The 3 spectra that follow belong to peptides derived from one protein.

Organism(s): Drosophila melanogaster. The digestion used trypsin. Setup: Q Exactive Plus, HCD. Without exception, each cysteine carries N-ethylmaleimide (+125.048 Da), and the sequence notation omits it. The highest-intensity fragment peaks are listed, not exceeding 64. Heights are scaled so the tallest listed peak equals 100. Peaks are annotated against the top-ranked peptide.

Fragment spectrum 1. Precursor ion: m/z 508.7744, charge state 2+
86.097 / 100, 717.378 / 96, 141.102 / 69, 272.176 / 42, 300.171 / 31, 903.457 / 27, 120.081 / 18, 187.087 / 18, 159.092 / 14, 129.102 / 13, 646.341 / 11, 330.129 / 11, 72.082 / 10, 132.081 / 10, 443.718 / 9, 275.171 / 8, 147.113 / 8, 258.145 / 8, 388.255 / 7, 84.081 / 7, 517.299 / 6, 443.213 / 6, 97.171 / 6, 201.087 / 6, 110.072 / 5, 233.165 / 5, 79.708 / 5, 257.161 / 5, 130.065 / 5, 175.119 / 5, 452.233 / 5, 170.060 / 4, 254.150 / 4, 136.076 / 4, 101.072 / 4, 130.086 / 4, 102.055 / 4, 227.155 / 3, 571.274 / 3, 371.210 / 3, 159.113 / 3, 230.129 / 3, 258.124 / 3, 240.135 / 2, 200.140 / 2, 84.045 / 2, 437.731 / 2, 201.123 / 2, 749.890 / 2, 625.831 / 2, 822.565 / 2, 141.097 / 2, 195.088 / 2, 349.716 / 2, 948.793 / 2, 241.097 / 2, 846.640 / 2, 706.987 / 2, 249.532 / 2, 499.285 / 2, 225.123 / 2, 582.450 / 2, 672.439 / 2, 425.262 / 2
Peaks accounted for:
147.113,y1 +K
275.171,y2 +Q
388.255,y3 +L
517.299,y4 +E
646.341,y5 +E
717.378,y6 +A
903.457,y7 +W
452.233,y7²⁺
300.171,b2 +LW
371.210,b3 +A
129.102,y1-H2O
130.086,y1-NH3
257.161,y2-H2O
258.145,y2-NH3
499.285,y4-H2O
443.718,y7-NH3²⁺
272.176,a2
201.087,int. AE
230.129,int. WA-CO
258.124,int. WA
330.129,int. AEE
443.213,int. AEEL
84.045,immonium E-H2O
84.081,immonium K-NH3
86.097,immonium L/I
101.072,immonium Q
102.055,immonium E
159.092,immonium W
Proposed peptide: LWAEELQK
Reliability: firm

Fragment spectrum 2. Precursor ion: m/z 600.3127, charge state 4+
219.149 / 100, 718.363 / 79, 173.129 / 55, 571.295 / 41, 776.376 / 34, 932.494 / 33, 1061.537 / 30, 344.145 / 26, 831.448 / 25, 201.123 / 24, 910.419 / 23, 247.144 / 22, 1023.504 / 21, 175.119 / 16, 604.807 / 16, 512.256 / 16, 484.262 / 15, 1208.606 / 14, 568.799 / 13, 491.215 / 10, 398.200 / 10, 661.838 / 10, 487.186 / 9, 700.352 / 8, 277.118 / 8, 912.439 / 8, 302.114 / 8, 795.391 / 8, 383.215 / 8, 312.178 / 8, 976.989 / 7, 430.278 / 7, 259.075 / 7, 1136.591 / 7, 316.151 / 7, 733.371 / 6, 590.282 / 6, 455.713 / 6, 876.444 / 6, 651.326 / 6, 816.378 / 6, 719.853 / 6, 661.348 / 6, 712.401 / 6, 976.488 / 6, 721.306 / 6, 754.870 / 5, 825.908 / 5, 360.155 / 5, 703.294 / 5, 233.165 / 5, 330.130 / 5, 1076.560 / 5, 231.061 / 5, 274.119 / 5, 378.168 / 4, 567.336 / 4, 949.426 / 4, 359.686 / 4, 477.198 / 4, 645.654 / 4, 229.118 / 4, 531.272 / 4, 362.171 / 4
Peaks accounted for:
175.119,y1 +R
430.278,y4 +ALA
567.336,y5 +H
795.391,y6 +C
398.200,y6²⁺
910.419,y7 +D
455.713,y7²⁺
1023.504,y8 +L
512.256,y8²⁺
1136.591,y9 +L
568.799,y9²⁺
661.838,y10²⁺ +W
754.870,y12²⁺ +AD
912.439,y15²⁺ +DSL
976.488,y16²⁺ +K
651.326,y16³⁺
700.352,y17³⁺ +F
733.371,y18³⁺ +V
201.123,b2 +SI
1076.560,b10
718.363,b18³⁺
173.129,a2
316.151,int. DSL
976.989,y16²⁺ 13C
Proposed peptide: SIVFKDSLADWLLDCHALAR
Reliability: firm
Looks chimeric with: FVDDLFETIFSTAHR, charge 3, m/z 599.96; its peaks: b2 247.144, y2 312.178, b3 362.171, y3 383.215, b4 477.198, y4 484.262, y5 571.295, b5 590.282, y7 831.448, y8 932.494, y9 1061.537, y10 1208.606

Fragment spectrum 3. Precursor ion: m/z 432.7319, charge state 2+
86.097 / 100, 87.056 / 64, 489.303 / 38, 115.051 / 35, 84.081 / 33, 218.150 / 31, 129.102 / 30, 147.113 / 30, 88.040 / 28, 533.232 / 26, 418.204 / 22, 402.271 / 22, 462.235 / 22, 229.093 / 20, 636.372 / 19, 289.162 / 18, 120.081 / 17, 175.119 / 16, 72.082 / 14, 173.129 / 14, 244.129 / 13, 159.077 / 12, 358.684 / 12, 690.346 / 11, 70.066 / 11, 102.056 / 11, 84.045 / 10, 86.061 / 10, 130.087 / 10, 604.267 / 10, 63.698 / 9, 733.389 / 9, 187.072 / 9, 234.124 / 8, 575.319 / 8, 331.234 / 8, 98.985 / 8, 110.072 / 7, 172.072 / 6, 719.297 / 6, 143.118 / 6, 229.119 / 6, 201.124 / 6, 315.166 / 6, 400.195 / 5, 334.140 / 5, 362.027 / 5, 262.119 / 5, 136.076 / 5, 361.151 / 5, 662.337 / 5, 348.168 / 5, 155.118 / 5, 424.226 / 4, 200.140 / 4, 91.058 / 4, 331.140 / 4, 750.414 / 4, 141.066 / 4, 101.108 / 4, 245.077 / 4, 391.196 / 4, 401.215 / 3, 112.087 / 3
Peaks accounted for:
147.113,y1 +K
218.150,y2 +A
331.234,y3 +L
402.271,y4 +A
489.303,y5 +S
636.372,y6 +F
750.414,y7 +N
115.051,b2 +GG
229.093,b3 +N
129.102,y1-H2O
130.087,y1-NH3
200.140,y2-H2O
201.124,y2-NH3
733.389,y7-NH3
87.056,a2
141.066,int. SA-H2O
159.077,int. SA
172.072,int. GN
234.124,int. NF-CO
262.119,int. NF
84.081,immonium K-NH3
86.097,immonium L/I
101.108,immonium K
120.081,immonium F
Proposed peptide: GGNFSALAK
Reliability: firm

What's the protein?
phosphoinositide 5-phosphatase (Synj, Q5U0V7).

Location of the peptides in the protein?
GGNFSALAK (354-362), SIVFKDSLADWLLDCHALAR (555-574), LWAEELQK (620-627).

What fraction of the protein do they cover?
Out of 1218 residues, 37; that is 3%.